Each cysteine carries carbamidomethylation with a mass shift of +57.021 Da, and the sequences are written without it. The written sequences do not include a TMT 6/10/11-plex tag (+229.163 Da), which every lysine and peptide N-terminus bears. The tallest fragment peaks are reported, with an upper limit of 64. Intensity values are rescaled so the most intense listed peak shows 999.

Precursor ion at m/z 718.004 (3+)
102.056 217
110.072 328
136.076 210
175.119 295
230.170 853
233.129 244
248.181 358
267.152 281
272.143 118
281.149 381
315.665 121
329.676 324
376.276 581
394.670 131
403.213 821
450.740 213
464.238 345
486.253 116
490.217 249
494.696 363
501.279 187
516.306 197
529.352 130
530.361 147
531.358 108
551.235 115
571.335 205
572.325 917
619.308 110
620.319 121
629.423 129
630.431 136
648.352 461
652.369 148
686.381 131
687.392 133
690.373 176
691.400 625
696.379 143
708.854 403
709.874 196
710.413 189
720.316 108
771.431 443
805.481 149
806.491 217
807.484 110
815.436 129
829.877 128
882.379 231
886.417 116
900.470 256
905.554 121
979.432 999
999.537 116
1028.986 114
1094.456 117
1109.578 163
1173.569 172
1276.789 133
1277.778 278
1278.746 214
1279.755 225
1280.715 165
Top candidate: M[Oxidation]SPPLEASDPYSNDPMR
Chance of being right: 99%
Modifications: oxidation on M1 | Calculated monoisotopic mass: 2150.9815 Da | Explained intensity: 32% | Cleavages seen: 8 of 16 | Organism: Rattus norvegicus | Neutral mass: 2150.990 Da
Fragment ions:
ion	m/z
immonium E	102.056
immonium Y	136.076
y1+	175.119
whole tag	230.170
y3+	403.213
b2+	464.238
y8++	490.217
b5+	771.431
y7+	882.379
b6+	900.470
y8+	979.432
y9+	1094.456
b9+	1173.569

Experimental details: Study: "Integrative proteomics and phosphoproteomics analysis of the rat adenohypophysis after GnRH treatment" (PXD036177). Taxonomy: Rattus norvegicus. The proteins underwent trypsin digestion. Fragmentation: HCD; instrument: Q Exactive HF.